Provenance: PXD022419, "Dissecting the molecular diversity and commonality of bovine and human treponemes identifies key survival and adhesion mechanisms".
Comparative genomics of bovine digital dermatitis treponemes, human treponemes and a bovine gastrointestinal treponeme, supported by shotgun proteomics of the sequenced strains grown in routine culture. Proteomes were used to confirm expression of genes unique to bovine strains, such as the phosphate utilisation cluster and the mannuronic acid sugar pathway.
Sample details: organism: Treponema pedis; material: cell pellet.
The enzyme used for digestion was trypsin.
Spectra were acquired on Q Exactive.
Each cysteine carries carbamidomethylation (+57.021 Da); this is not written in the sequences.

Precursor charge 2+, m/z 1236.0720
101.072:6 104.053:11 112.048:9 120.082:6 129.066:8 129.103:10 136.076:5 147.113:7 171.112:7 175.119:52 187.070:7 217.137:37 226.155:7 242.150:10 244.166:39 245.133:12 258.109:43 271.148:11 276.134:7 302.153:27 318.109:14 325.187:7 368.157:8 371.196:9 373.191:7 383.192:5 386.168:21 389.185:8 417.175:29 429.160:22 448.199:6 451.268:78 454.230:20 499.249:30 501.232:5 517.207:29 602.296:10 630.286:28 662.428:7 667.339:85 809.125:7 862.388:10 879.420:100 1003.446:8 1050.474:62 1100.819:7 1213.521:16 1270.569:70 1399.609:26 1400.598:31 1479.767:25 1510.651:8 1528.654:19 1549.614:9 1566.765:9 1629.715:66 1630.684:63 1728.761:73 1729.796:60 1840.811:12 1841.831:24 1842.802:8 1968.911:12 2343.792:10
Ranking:
- MIGAEGAIVTEEGYGNPDTDYIR - 99%
Chemical formula: C106H163N27O39S
Mass error: -1.1 ppm
Backbone bonds with an ion: 14 of 22
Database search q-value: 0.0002
Fragment annotation:
* 175.119 = y1
* 451.268 = y3
* 667.339 = y5
* 879.420 = y7
* 1050.474 = y9
* 1270.569 = y11
* 1399.609 = y12
* 1528.654 = y13
* 1629.715 = y14
* 1728.761 = y15
* 1841.831 = y16
* 245.133 = b2
* 302.153 = b3
* 373.191 = b4
* 630.286 = b7
* 862.388 = y7-NH3
* 1510.651 = y13-H2O
* 217.137 = a2
* 602.296 = a7
* 101.072 = GA-CO internal
* 129.066 = GA internal
* 171.112 = IG internal
* 187.070 = EG internal
* 242.150 = IGA internal
* 258.109 = GAE internal
* 429.160 = PDTD internal
* 104.053 = Imm-M
* 136.076 = Imm-Y